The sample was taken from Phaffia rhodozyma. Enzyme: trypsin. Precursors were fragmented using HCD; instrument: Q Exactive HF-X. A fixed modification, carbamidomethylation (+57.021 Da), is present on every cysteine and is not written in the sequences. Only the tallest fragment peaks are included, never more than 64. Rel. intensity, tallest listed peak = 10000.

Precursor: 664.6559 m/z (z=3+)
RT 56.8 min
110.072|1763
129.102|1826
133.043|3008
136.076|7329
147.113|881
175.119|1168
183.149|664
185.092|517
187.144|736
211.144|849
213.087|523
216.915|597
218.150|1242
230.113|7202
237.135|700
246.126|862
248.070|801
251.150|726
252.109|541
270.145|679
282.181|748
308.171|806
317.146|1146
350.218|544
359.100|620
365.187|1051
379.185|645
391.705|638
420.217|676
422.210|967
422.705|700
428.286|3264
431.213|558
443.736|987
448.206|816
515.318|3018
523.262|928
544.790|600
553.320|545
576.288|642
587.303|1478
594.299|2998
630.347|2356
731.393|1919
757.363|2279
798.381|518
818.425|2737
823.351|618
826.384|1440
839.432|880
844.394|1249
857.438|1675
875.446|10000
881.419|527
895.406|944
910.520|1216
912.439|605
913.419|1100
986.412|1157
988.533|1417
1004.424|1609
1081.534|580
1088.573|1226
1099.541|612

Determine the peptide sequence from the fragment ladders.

From precursor m/z 664.6559 and charge 3+, the neutral mass comes to 1990.946 Da.

The y series goes from the C-terminus, and its starting value is water plus a proton (19.018):
y1 147.113: +128.095 = K
y2 218.150: +71.037 = A
y4 428.286: +210.136 = a gap that may be L/I + P (this step gives no order)
y5 515.318: +87.032 = S
y6 630.347: +115.029 = D
y7 731.393: +101.046 = T
y8 818.425: +87.032 = S
y9 875.446: +57.021 = G
y10 988.533: +113.087 = L/I
Whole peptide (MH+) minus the last y ion: 1003.42 = an unread stretch

The b series is read from the N-terminus and starts from a proton (1.007):
b 308.171: +307.164 = an unread stretch
b 422.210: +114.039 = N
b 523.262: +101.052 = T
b 594.299: +71.037 = A
b 757.363: +163.064 = Y
b 844.394: +87.031 = S
b 1004.424: +160.030 = C(+57.02)

Together the steps give <307.164>NTAYSCLGSTDS<210.136>AK, with each open stretch written as its mass. L is written for L/I.

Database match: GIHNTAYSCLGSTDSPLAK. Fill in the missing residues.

The gap of 307.164 is GIH, calculated 307.164.
The gap of 210.136 is PL, calculated 210.137.
Total: 1990.942 Da calculated, 1990.946 Da from the precursor.

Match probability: 0.99
Assignments: Imm-H at 110.072 | y1-H2O at 129.102 | Imm-C(cam) at 133.043 | Imm-Y at 136.076 | y1 at 147.113 | internal PL-CO at 183.149 | internal SP at 185.092 | internal PL at 211.144 | y2 at 218.150 | internal SC at 248.070 | internal IH at 251.150 | internal HN at 252.109 | internal PLA at 282.181 | b3 at 308.171 | b7++ at 379.185 | b4 at 422.210 | b8++ at 422.705 | y4 at 428.286 | y5 at 515.318 | b5 at 523.262 | b6-H2O at 576.288 | b6 at 594.299 | y6 at 630.347 | y7 at 731.393 | b7 at 757.363 | y8 at 818.425 | b8-H2O at 826.384 | b8 at 844.394 | y9-H2O at 857.438 | y9 at 875.446 | b9-H2O at 986.412 | y10 at 988.533 | b9 at 1004.424